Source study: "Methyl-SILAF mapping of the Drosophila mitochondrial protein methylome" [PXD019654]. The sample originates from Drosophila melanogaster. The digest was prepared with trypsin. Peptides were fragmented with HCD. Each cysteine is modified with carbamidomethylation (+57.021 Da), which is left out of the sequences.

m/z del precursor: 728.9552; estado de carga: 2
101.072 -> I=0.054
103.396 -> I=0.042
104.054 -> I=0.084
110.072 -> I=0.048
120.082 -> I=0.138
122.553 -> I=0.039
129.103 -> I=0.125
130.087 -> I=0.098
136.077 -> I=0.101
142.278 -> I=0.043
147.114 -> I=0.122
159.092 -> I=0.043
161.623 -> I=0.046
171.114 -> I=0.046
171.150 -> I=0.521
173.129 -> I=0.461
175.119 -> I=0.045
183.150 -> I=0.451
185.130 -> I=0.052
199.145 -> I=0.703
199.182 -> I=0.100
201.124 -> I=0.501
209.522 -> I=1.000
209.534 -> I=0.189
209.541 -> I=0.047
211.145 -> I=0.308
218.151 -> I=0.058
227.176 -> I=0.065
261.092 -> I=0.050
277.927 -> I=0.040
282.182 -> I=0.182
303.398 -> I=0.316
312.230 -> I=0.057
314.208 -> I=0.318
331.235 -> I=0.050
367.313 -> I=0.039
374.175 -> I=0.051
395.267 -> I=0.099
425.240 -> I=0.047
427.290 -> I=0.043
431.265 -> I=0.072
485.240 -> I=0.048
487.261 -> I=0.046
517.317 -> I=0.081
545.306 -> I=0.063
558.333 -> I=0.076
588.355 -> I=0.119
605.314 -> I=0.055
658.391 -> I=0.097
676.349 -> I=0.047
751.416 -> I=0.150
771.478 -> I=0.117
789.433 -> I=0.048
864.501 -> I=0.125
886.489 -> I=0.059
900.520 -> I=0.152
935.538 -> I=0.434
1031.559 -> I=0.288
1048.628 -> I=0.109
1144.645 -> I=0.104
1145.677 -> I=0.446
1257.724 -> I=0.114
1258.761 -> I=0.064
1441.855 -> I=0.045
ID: VVLPIALYAWALK [secure]
Modified residues: none
Molecular formula: C74H117N15O15
Bond coverage: 10 of 12
From protein: NADH dehydrogenase [ubiquinone] 1 beta subcomplex subunit 4 (ND-B15, Q6IDF5)
Taxon: Drosophila melanogaster
Precursor neutral mass: 1455.896 Da
Termini: one end was not made by the enzyme
Order not shown by the fragments: A11-L12
Assignments: [(199.145, "b2"), (171.150, "a2"), (1145.677, "y10"), (935.538, "y8"), (314.208, "y3-17"), (282.182, "internal-PIA"), (751.416, "y6"), (129.103, "y1-18"), (864.501, "y7"), (147.114, "y1"), (588.355, "y5"), (1048.628, "y9"), (136.077, "imm(Y)"), (395.267, "internal-LPIA"), (130.087, "y1-17"), (517.317, "y4"), (558.333, "internal-PIALY"), (1258.761, "y11"), (312.230, "b3"), (331.235, "y3"), (159.092, "imm(W)")]